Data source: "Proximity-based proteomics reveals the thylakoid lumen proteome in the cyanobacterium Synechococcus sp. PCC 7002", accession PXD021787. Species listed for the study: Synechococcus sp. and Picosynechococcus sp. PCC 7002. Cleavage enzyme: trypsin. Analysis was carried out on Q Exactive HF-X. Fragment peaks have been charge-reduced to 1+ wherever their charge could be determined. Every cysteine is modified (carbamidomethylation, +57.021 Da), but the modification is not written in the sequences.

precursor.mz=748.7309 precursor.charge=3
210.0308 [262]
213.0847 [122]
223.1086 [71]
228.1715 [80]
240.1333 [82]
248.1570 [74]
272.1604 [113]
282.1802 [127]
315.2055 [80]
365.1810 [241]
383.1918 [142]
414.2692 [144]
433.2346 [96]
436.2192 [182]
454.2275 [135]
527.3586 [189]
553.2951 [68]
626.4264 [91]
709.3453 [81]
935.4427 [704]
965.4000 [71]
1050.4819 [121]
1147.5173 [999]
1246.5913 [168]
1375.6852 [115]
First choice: EGLTAVLSVKVPDPEFEGQTK
Confidence: highly likely, 90%
Mods: none | Formula: C100H162N24O34 | Precursor error: +1.0 ppm | Bonds covered: 7 of 20 | From protein: DNA gyrase subunit B (gyrB, A0A2P7EF02) | Stretches of unproven order: E1-K10, P14-E15, F16-E17, G18-Q19, T20-K21
Fragment ions: [(213.0847, "int. PD"), (248.1570, "y2"), (272.1604, "a3"), (383.1918, "b4-H2O"), (414.2692, "int. SVKV"), (433.2346, "y4"), (454.2275, "b5-H2O"), (553.2951, "b6-H2O"), (709.3453, "y6"), (935.4427, "y8"), (1050.4819, "y9"), (1147.5173, "y10"), (1246.5913, "y11")]